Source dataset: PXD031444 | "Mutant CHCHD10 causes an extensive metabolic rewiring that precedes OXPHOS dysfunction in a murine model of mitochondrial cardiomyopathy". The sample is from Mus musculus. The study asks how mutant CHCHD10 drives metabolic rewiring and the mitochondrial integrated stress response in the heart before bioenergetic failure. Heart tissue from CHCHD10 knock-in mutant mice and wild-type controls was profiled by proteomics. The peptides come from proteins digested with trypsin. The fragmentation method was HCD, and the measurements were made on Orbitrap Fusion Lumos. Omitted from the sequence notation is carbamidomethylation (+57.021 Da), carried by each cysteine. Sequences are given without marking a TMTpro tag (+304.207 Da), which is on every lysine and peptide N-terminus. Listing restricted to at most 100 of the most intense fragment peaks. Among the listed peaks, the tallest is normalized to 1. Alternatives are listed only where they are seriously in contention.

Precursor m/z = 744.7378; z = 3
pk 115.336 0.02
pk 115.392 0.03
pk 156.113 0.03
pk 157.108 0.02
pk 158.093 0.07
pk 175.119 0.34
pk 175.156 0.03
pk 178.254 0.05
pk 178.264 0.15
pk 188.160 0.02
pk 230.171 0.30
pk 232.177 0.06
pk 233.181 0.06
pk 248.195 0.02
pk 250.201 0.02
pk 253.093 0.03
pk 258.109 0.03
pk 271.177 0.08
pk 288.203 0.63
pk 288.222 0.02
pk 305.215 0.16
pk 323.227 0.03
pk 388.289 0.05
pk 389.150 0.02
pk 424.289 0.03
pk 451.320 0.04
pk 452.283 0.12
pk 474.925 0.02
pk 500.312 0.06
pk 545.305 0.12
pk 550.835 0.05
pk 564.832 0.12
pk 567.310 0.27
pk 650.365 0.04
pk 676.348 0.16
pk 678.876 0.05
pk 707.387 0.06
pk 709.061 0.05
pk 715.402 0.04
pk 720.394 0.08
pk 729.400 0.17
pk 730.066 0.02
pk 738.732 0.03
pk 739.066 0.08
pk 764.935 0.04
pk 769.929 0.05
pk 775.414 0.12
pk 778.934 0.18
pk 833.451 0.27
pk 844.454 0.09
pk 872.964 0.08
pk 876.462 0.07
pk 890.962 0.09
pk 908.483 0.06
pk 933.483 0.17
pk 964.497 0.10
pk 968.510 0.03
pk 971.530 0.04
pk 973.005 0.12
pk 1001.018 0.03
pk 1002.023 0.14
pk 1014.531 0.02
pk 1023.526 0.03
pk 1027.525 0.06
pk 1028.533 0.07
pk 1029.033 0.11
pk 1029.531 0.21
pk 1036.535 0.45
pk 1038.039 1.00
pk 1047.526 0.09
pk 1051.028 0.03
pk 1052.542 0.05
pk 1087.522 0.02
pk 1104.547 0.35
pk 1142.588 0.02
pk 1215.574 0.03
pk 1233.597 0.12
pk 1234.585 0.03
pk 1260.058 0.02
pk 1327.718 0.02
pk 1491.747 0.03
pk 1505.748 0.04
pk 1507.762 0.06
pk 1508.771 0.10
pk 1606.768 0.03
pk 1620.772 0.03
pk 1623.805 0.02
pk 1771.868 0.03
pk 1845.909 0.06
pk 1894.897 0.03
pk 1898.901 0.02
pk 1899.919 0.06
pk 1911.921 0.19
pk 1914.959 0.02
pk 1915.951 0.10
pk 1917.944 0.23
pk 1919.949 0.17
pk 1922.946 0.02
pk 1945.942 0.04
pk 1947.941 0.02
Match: FDKEGNGTVMGAELR
Reliability: medium
Other possibilities: FDKEGNGTVMGAEIR [very low]
The sequence fits with Ile and with Leu.
Marked peaks (best match):
y1: 175.119
y2: 288.203
y5: 545.305
y6: 676.348
y7: 775.414
y8: 876.462
y9: 933.483
y10: 1047.526
y11: 1104.547
y12: 1233.597
y13++: 833.451
y14++: 890.962
b1: 452.283
b2: 567.310
b3++: 500.312
b4++: 564.832
b6++: 650.365
b7++: 678.876
b8++: 729.400
b9++: 778.934
b10++: 844.454
b11++: 872.964
b12++: 908.483
b13++: 973.005
y1-H2O: 157.108
y1-NH3: 158.093
y2-NH3: 271.177
y11-NH3: 1087.522
y12-H2O: 1215.574
b8-H2O++: 720.394
b9-H2O++: 769.929
b13-NH3++: 964.497
a1: 424.289
parent-H2O+++: 738.732
parent-NH3+++: 739.066
int GAE: 258.109
int MGAE: 389.150
intact tag: 305.215